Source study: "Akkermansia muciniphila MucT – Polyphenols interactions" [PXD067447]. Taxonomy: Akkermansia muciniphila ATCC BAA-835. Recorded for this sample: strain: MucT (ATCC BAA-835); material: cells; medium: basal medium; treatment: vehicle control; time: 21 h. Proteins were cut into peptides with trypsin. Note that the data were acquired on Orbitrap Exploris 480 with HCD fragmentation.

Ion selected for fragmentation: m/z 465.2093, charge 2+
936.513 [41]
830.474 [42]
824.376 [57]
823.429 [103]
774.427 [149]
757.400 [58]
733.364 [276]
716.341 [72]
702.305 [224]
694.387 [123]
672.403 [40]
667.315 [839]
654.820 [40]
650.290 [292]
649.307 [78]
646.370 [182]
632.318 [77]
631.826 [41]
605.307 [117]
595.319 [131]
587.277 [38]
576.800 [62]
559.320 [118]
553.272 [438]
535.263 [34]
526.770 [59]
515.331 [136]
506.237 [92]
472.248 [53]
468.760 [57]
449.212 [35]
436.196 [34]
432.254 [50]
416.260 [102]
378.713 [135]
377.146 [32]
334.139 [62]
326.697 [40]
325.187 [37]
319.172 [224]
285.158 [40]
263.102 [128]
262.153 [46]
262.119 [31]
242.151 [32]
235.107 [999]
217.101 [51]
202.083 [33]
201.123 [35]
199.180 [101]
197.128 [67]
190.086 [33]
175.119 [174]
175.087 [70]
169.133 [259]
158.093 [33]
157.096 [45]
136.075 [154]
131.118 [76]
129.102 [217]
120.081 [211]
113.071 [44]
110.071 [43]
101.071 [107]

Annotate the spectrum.
y1 175.119, y2 262.153, y3 319.172, y5 553.272, y6 667.315, b2 263.102, b3 377.146, y1-NH3 158.093, y4-NH3 449.212, y5-H2O 535.263, y6-H2O 649.307, y6-NH3 650.290, a2 235.107, int. NS 202.083, int. FN 262.119, F immonium 120.081

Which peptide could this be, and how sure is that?
DFNSFGSR - secure
Likely interfering peptide: LQTDLEVYKER [z=3] - b2 242.151, y3 432.254, y4 595.319, y5 694.387, y6 823.429, y7 936.513